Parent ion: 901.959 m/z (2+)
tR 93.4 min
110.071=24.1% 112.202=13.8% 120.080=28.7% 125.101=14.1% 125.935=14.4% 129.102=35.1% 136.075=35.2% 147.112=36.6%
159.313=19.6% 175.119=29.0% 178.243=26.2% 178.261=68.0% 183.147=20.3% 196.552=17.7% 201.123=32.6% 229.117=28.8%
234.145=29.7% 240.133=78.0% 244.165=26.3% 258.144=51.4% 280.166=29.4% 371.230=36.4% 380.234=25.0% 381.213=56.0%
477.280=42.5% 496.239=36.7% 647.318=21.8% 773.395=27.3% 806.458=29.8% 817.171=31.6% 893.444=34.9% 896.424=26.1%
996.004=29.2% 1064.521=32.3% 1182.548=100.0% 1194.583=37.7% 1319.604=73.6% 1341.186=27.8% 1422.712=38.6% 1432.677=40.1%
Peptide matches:
  GTVLLHNAQEMLDFSK, probability 99%
Calculated monoisotopic mass: 1801.9033 Da
Bond coverage: 10 of 15
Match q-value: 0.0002
Neutral mass: 1801.903 Da
Annotation:
147.112 → y1 +K
234.145 → y2 +S
381.213 → y3 +F
496.239 → y4 +D
1182.548 → y10
1319.604 → y11 +H
1432.677 → y12 +L
773.395 → y13++ +L
258.144 → b3 +GTV
371.230 → b4 +L
806.458 → b8
1194.583 → b11 +QEM
1422.712 → b13 +LD
129.102 → y1-H2O
240.133 → b3-H2O
893.444 → parent-NH3++
201.123 → internal TV
229.117 → internal LD
110.071 → immonium H
120.080 → immonium F

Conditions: Recorded for this sample: organism: Saccharomyces cerevisiae. The protease used was trypsin. Dissociation method: HCD.